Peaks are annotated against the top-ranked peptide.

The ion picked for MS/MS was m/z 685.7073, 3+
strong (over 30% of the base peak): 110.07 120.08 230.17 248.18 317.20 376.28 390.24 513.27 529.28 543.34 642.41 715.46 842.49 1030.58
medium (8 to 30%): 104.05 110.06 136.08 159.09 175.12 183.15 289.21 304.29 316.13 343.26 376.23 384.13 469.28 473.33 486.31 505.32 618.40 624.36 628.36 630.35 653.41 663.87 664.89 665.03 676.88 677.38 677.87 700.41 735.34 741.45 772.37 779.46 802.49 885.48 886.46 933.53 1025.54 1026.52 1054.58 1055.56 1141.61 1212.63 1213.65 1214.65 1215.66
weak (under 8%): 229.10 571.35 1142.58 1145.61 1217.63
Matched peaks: imm H = 110.07, intact tag = 230.17, b7^2+ = 513.27, y4 = 715.46, b4 = 642.41, y1 = 376.28, b3 = 543.34, b5^2+ = 390.24, y7 = 1030.58, y5 = 802.49, b7 = 1025.54, y2 = 505.32, b5 = 779.46, y3 = 618.40, y6 = 933.53, internal HMD = 384.13, imm M = 104.05, internal PMS = 316.13, internal PM = 229.10, y8 = 1145.61
Plausible peptides:
  (tmt)-ALEVHMDPMSPLEK(tmt) | 0.98
Theoretical neutral mass: 2054.0946 Da
Bond coverage: 11 of 13
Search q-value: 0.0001
Protein match: Transmembrane protein 59-like (Tmem59l, Q5HZE8)
Protein's organism: Rattus norvegicus
Measured neutral mass: 2054.100 Da
Stretches of unproven order: A1-E3
Likely interfering peptide: (tmt)-SPDGWLPLTR (2+, m/z 685.89): y1 = 175.12, y4 = 486.31, b3 = 529.28, y7 = 842.49, b6 = 885.48, y9 = 1054.58

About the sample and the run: The sample under study is from Rattus norvegicus. The study asks how gonadotropin-releasing hormone (GnRH) stimulation changes protein abundance and protein phosphorylation in the rat adenohypophysis, in relation to FSH synthesis and secretion. Male rats received a GnRH analog (gonadorelin) or served as negative controls, three pooled replicates per group. Samples were TMT-labelled, combined, fractionated by high-pH HPLC and analysed for the proteome and an IMAC-enriched phosphoproteome. Sample conditions: material: adenohypophysis; multiplexed conditions: negative control and GnRH (gonadorelin) treated. Peptides were generated by digestion with trypsin. Fragmentation: HCD; instrument: Q Exactive HF.